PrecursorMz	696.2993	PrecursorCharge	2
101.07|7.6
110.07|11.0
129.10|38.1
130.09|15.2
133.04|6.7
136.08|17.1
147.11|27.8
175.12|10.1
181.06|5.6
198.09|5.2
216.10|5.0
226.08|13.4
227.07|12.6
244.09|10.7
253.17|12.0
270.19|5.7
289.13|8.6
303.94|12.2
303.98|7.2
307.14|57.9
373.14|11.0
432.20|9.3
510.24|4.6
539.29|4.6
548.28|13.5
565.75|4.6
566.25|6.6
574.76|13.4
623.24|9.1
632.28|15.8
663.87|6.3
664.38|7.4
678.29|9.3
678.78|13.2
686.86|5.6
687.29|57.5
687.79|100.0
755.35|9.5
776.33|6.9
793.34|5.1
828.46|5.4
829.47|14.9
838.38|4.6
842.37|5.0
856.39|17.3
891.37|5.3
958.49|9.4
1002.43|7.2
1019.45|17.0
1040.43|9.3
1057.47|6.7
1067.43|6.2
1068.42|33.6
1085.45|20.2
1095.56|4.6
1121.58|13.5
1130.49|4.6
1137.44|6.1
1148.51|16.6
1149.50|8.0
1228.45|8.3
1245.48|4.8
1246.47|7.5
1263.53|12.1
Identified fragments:
- 147.11: y1
- 307.14: y2
- 755.35: y5
- 856.39: y6
- 1019.45: y7
- 510.24: y7++
- 1148.51: y8
- 574.76: y8++
- 1263.53: y9
- 632.28: y9++
- 244.09: b2
- 373.14: b3
- 793.34: b6
- 1085.45: b8
- 1245.48: b9
- 623.24: b9++
- 129.10: y1-H2O
- 130.09: y1-NH3
- 289.13: y2-H2O
- 838.38: y6-H2O
- 1002.43: y7-NH3
- 1130.49: y8-H2O
- 565.75: y8-H2O++
- 566.25: y8-NH3++
- 226.08: b2-H2O
- 227.07: b2-NH3
- 776.33: b6-NH3
- 1067.43: b8-H2O
- 1068.42: b8-NH3
- 1228.45: b9-NH3
- 101.07: a1
- 216.10: a2
- 687.29: parent-H2O++
- 687.79: parent-NH3++
- 133.04: C(cam) immonium
- 136.08: Y immonium
Possible peptides:
1) QDEYTRYEC[Carbamidomethyl]K: 99%
Formula: C58H86N16O22S
Theoretical neutral mass: 1390.5823 Da
Precursor mass error: +1.2 ppm
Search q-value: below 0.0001
Protein: Titin (Ttn, A2ASS6)
Taxon: Mus musculus
Residues whose order the peaks leave open: Y7-E8

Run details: Taxonomy: Mus musculus. Peptides were generated by digestion with trypsin. Fragmentation: HCD; instrument: Q Exactive HF.